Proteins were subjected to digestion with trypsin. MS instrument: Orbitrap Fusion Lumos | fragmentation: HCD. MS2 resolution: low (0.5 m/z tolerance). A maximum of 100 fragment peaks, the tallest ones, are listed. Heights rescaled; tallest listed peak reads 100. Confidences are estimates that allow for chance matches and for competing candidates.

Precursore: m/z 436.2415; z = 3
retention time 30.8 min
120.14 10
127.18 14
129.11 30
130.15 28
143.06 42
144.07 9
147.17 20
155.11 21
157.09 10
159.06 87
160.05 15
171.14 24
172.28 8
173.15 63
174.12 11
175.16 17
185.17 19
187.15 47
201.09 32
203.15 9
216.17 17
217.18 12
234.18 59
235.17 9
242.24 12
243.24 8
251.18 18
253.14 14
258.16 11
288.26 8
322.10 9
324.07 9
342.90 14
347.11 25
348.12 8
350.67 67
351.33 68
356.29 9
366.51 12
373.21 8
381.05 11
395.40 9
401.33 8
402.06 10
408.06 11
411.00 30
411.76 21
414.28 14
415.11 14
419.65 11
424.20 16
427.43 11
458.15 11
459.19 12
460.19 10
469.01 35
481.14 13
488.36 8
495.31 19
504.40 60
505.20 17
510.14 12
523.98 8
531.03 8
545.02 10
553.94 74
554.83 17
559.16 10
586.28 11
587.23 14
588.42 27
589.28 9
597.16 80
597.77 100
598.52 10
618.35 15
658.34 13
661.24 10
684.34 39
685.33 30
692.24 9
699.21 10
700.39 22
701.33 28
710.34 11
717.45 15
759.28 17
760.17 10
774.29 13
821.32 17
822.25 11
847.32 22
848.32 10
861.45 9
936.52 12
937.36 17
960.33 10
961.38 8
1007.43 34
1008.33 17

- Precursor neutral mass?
  1305.703 Da, where the mass equals 3 times (m/z − 1.00728).

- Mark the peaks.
    147.17 y(1) +K
  234.18 y(2) +S
  347.11 y(3) +L
  684.34 y(6) +SLH
  342.90 y(6)(2+)
  821.32 y(7) +H
  936.52 y(8) +D
  469.01 y(8)(2+)
  1007.43 y(9) +A
  504.40 y(9)(2+)
  553.94 y(10)(2+) +V
  597.77 y(11)(2+) +S
  201.09 b(2) +LS
  710.34 b(7)
  960.33 b(9) +LH
  173.15 a(2)
  822.25 y(7) M+1
  961.38 b(9) M+1
  1008.33 y(9) M+1

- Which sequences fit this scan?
  LSVADHSLHLSK
Confidence: confident

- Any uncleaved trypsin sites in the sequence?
  It has none.

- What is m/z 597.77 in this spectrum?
  m/z 597.77 is assigned as y(11)(2+), that is, the last 11 residues (SVADHSLHLSK), charge 2+.

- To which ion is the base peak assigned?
  Ion y(11)(2+) is the peak at m/z 597.77: the last 11 residues (SVADHSLHLSK), charge 2+.

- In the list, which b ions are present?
  b2, b7 and b9.